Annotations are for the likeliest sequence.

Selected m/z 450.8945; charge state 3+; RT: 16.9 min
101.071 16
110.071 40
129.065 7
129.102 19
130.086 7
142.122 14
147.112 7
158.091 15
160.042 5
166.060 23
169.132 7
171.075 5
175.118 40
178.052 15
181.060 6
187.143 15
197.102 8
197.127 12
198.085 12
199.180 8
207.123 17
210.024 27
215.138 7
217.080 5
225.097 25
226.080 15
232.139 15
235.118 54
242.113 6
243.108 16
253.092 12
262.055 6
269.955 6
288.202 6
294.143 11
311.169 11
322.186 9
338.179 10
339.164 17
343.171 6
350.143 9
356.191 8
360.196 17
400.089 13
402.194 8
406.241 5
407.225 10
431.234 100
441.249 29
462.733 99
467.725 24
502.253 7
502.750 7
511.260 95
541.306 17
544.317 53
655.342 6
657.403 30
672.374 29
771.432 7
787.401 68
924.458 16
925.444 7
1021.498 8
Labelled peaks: y1 at 175.118; y2 at 288.202; y4 at 544.317; y5 at 672.374; y6 at 787.401; y7 at 924.458; y7++ at 462.733; y8++ at 511.260; b2 at 215.138; y1-NH3 at 158.091; y5-NH3 at 655.342; y8-H2O++ at 502.253; y8-NH3++ at 502.750; b2-H2O at 197.127; a2 at 187.143; internal PH-CO at 207.123; internal TD at 217.080; internal HD-CO at 225.097; internal PH at 235.118; internal HD at 253.092; internal DPH at 350.143; imm Q at 101.071; imm H at 110.071
Sequence: ITDPHDQQQLR (confidence 99%)
Mods: none
Chemical formula: C56H91N19O20
Calculated mass: 1349.6688 Da
Explained intensity: 53%
Precursor neutral mass: 1349.662 Da
Order not fixed by the main ion series: I1-T2

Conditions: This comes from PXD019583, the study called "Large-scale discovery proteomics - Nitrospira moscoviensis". Source species: Nitrospira moscoviensis. Sample conditions: run type: fraction series; strain: M-1; genome: NZ_CP011801.1; material: cells; medium: NOB mineral salts medium with nitrite; setting: membrane bioreactor, steady state; extract: soluble protein fraction, high pH reversed-phase fractionated; fraction: high pH fraction 2. enzyme=trypsin. Instrument used: Q Exactive.